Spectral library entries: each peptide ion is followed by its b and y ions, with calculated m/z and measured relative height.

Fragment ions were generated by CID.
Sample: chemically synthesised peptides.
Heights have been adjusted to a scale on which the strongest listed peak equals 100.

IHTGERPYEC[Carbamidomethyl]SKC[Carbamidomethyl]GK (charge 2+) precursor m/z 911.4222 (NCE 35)
1675.732: 3 "b14"; 1618.710: 1 "b13"; 1571.694: 16 "y13"; 1470.646: 18 "y12"; 1458.679: 73 "b12"; 1330.584: 16 "b11";
1284.582: 15 "y10"; 1243.552: 9 "b10"; 1128.481: 35 "y9"; 1083.522: 54 "b9"; 954.479: 19 "b8"; 868.365: 19 "y7";
854.880: 14 "y14²⁺"; 838.369: 100 "b14²⁺"; 809.859: 39 "b13²⁺"; 791.416: 8 "b7"; 786.351: 60 "y13²⁺"; 739.323: 38 "y6";
735.827: 9 "y12²⁺"; 694.363: 45 "b6"; 579.292: 17 "y5"; 542.265: 3 "b9²⁺"; 538.262: 17 "b5"; 492.260: 6 "y4";
364.165: 28 "y3"; 352.198: 3 "b3"

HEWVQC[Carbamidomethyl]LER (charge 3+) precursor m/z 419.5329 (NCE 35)
953.430: 1 "b7"; 840.346: 3 "b6"; 705.335: 14 "y5"; 680.315: 14 "b5"; 577.276: 99 "y4"; 560.266: 1 "y8²⁺";
552.257: 57 "b4"; 541.740: 2 "b8²⁺"; 495.745: 1 "y7²⁺"; 477.219: 11 "b7²⁺"; 453.188: 4 "b3"; 420.677: 1 "b6²⁺";
353.171: 30 "y5²⁺"; 340.661: 100 "b5²⁺"; 304.162: 19 "y2"; 289.142: 22 "y4²⁺"; 276.632: 15 "b4²⁺"; 267.109: 2 "b2";
227.098: 1 "b3²⁺"; 209.126: 2 "y3²⁺"; 175.119: 15 "y1"; 152.584: 1 "y2²⁺"; 134.058: 1 "b2²⁺"

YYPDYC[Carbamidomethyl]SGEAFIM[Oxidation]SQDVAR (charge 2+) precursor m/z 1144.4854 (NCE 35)
1961.837: 3 "y17"; 1943.746: 1 "b16"; 1864.784: 1 "y16"; 1828.719: 1 "b15"; 1749.757: 4 "y15"; 1700.661: 1 "b14";
1613.629: 4 "b13"; 1586.694: 11 "y14"; 1466.593: 6 "b12"; 1426.663: 10 "y13"; 1353.509: 5 "b11"; 1339.631: 10 "y12";
1282.610: 3 "y11"; 1206.441: 5 "b10"; 1153.567: 9 "y10"; 1135.404: 2 "b9"; 1082.530: 17 "y9"; 1062.954: 4 "y18²⁺";
1006.361: 1 "b8"; 981.422: 100 "y17²⁺"; 949.340: 11 "b7"; 935.461: 13 "y8"; 875.382: 2 "y15²⁺"; 862.308: 3 "b6";
822.377: 15 "y7"; 793.851: 1 "y14²⁺"; 713.835: 1 "y13²⁺"; 702.277: 2 "b5"; 675.342: 7 "y6"; 670.319: 1 "y12²⁺";
577.287: 1 "y10²⁺"; 539.214: 1 "b4"; 460.251: 1 "y4"; 424.187: 1 "b3"; 345.224: 2 "y3"

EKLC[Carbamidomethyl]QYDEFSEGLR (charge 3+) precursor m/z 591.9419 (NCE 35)
1300.551: 1 "b10"; 1243.559: 1 "y10"; 1213.519: 2 "b9"; 1115.500: 1 "y9"; 1066.451: 10 "b8"; 952.437: 8 "y8";
937.408: 7 "b7"; 837.410: 12 "y7"; 822.381: 3 "b6"; 800.353: 8 "b13²⁺"; 758.840: 10 "y12²⁺"; 743.811: 4 "b12²⁺";
715.301: 16 "b11²⁺"; 708.367: 48 "y6"; 702.298: 5 "y11²⁺"; 659.318: 5 "b5"; 650.779: 16 "b10²⁺"; 622.283: 4 "y10²⁺";
607.263: 11 "b9²⁺"; 561.299: 100 "y5"; 558.254: 10 "y9²⁺"; 533.729: 22 "b8²⁺"; 531.260: 4 "b4"; 476.722: 4 "y8²⁺";
474.267: 39 "y4"; 469.208: 4 "b7²⁺"; 419.209: 4 "y7²⁺"; 411.694: 2 "b6²⁺"; 371.229: 2 "b3"; 354.687: 23 "y6²⁺";
345.224: 43 "y3"; 330.163: 1 "b5²⁺"; 288.203: 4 "y2"; 281.153: 5 "y5²⁺"; 258.145: 1 "b2"; 186.118: 1 "b3²⁺";
175.119: 3 "y1"

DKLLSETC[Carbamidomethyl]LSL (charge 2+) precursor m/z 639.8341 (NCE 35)
1163.634: 1 "y10"; 1147.566: 12 "b10"; 1060.534: 67 "b9"; 1035.539: 20 "y9"; 947.450: 14 "b8"; 922.455: 13 "y8";
809.371: 100 "y7"; 787.420: 26 "b7"; 722.339: 18 "y6"; 686.372: 61 "b6"; 593.296: 56 "y5"; 582.321: 1 "y10²⁺";
574.287: 45 "b10²⁺"; 557.329: 22 "b5"; 530.771: 8 "b9²⁺"; 492.249: 18 "y4"; 474.229: 4 "b8²⁺"; 470.297: 83 "b4";
394.213: 1 "b7²⁺"; 357.213: 8 "b3"; 332.218: 4 "y3"; 279.168: 1 "b5²⁺"; 244.129: 5 "b2"; 219.134: 20 "y2"

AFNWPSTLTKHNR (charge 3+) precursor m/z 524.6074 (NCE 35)
1146.594: 1 "b10"; 1053.580: 1 "y9"; 1018.499: 1 "b9"; 956.527: 1 "y8"; 917.452: 1 "b8"; 869.495: 1 "y7";
804.367: 1 "b7"; 768.448: 1 "y6"; 750.889: 5 "y12²⁺"; 703.320: 1 "b6"; 699.352: 1 "b12²⁺"; 677.355: 100 "y11²⁺";
655.363: 4 "y5"; 642.330: 1 "b11²⁺"; 620.333: 33 "y10²⁺"; 616.288: 1 "b5"; 554.316: 2 "y4"; 519.235: 5 "b4";
478.767: 5 "y8²⁺"; 435.251: 3 "y7²⁺"; 426.221: 6 "y3"; 384.727: 1 "y6²⁺"; 333.156: 6 "b3"; 328.185: 1 "y5²⁺";
289.162: 1 "y2"; 277.662: 1 "y4²⁺"; 219.113: 8 "b2"; 213.614: 1 "y3²⁺"; 175.119: 1 "y1"

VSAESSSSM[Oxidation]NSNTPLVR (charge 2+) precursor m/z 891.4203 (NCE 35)
1607.722: 15 "b16"; 1524.696: 1 "y14"; 1508.653: 4 "b15"; 1395.653: 17 "y13"; 1395.569: 17 "b14"; 1308.621: 17 "y12";
1298.516: 41 "b13"; 1221.589: 24 "y11"; 1197.469: 13 "b12"; 1134.557: 24 "y10"; 1083.426: 8 "b11"; 1047.525: 13 "y9";
996.394: 8 "b10"; 900.490: 19 "y8"; 882.351: 57 "b9"; 841.886: 4 "y16²⁺"; 798.370: 14 "y15²⁺"; 786.447: 20 "y7";
762.852: 4 "y14²⁺"; 735.316: 2 "b8"; 699.415: 18 "y6"; 698.330: 5 "y13²⁺"; 654.814: 1 "y12²⁺"; 648.284: 2 "b7";
611.298: 1 "y11²⁺"; 585.372: 26 "y5"; 561.251: 2 "b6"; 524.266: 1 "y9²⁺"; 484.324: 100 "y4"; 474.219: 2 "b5";
387.271: 6 "y3"; 387.187: 6 "b4"; 274.187: 3 "y2"; 258.145: 1 "b3"

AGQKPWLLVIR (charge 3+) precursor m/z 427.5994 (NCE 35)
1024.667: 1 "y8"; 993.588: 1 "b9"; 896.572: 2 "y7"; 894.520: 5 "b8"; 799.519: 1 "y6"; 781.436: 35 "b7";
668.352: 16 "b6"; 613.440: 8 "y5"; 605.377: 23 "y10²⁺"; 576.866: 20 "y9²⁺"; 553.840: 3 "b10²⁺"; 512.837: 17 "y8²⁺";
500.355: 100 "y4"; 497.298: 10 "b9²⁺"; 482.272: 1 "b5"; 447.763: 1 "b8²⁺"; 400.263: 2 "y6²⁺"; 391.221: 46 "b7²⁺";
387.271: 95 "y3"; 385.219: 11 "b4"; 334.679: 8 "b6²⁺"; 288.203: 39 "y2"; 257.124: 5 "b3"; 250.681: 42 "y4²⁺";
241.640: 1 "b5²⁺"; 194.139: 3 "y3²⁺"; 175.119: 3 "y1"; 129.066: 7 "b2"

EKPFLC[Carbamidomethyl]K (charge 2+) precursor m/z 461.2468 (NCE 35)
792.444: 1 "y6"; 775.381: 2 "b6"; 664.349: 100 "y5"; 615.350: 1 "b5"; 567.296: 3 "y4"; 502.266: 1 "b4";
420.228: 3 "y3"; 396.725: 10 "y6²⁺"; 388.194: 1 "b6²⁺"; 355.198: 1 "b3"; 332.678: 4 "y5²⁺"; 308.179: 1 "b5²⁺";
307.143: 3 "y2"; 258.145: 1 "b2"; 147.113: 1 "y1"